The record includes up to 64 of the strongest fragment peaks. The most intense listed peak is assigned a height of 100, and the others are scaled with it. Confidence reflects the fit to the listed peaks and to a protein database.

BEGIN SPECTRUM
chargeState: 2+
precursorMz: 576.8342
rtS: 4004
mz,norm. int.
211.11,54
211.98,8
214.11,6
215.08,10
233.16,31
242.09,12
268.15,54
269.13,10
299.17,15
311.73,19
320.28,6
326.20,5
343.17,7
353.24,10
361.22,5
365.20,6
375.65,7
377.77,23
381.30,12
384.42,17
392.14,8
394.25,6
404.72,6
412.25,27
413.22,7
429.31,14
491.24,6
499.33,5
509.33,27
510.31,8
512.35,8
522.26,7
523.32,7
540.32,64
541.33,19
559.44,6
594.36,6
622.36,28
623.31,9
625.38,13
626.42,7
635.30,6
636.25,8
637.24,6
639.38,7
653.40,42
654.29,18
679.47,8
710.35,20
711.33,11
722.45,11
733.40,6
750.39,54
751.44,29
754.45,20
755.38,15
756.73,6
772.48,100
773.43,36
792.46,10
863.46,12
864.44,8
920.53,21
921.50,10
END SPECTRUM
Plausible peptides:
1. AVPIPGSGLQLT, 99%
Modifications: none
Molecular formula: C52H89N13O16
Share of listed intensity explained: 34%
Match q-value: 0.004
Neutral mass: 1151.654 Da
Specificity: one end was not made by the enzyme
Peak labels:
233.16 → y2
268.15 → b3
343.17 → y3-H2O
353.24 → a4
361.22 → y3
381.30 → b4
594.36 → a7
622.36 → b7
623.31 → b7 M+1
679.47 → b8
754.45 → y8-H2O
772.48 → y8
773.43 → y8 M+1
792.46 → b9
920.53 → b10
921.50 → b10 M+1

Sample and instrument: The sample comes from Arabidopsis thaliana. Conditions of this sample: genotype: DCS6 overexpression (YFP tag); treatment: immunoprecipitation bait DCS6 (YFP tag). The digesting enzyme was trypsin. The spectra come from Orbitrap Fusion, and fragmentation was by HCD. Low-resolution MS/MS; allow 0.5 m/z on fragment masses.